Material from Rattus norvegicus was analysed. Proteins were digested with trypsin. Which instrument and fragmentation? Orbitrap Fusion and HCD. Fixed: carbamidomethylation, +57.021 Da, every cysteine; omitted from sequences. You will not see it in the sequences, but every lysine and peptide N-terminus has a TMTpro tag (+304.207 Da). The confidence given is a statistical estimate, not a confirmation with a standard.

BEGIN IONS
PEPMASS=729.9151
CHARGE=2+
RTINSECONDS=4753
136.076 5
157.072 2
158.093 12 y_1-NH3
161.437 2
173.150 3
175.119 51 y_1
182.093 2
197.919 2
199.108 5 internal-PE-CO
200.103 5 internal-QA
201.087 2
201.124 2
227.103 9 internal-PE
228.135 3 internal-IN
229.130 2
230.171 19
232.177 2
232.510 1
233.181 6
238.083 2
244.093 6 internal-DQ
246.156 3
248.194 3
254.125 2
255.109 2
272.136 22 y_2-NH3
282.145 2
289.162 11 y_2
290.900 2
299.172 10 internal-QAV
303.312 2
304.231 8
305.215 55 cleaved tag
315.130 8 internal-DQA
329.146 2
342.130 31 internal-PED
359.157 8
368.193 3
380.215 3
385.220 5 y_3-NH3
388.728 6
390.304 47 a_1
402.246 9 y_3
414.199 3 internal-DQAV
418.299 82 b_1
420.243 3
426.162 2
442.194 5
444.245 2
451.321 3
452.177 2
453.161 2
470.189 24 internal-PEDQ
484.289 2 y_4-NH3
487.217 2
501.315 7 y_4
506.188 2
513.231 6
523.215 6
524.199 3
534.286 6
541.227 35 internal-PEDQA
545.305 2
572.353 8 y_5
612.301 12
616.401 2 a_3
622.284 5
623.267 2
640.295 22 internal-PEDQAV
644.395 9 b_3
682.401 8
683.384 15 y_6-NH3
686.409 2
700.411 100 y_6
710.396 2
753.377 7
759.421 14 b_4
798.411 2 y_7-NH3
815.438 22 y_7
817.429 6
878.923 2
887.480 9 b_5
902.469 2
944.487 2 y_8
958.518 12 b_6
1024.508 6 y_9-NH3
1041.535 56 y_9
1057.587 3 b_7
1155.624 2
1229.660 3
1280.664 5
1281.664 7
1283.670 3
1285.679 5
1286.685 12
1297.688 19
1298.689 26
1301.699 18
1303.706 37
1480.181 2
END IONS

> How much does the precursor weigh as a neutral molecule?
1457.816 Da, from (m/z − 1.00728) × 2.

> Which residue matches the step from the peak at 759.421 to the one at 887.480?
Observed 128.059, residue mass 128.059, matched to glutamine (Q).

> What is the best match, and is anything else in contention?
LPEDQAVINR
Estimated confidence: 99%

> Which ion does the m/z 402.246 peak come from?
m/z 402.246, ion y_3, the last 3 residues (INR), charge 1+.

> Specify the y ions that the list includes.
y1, y2, y3, y4, y5, y6, y7, y8 and y9.

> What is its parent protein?
Dihydroorotate dehydrogenase (quinone), mitochondrial (Dhodh, Q63707), residues 136 to 145 (not unique: other genes encoding it, 1).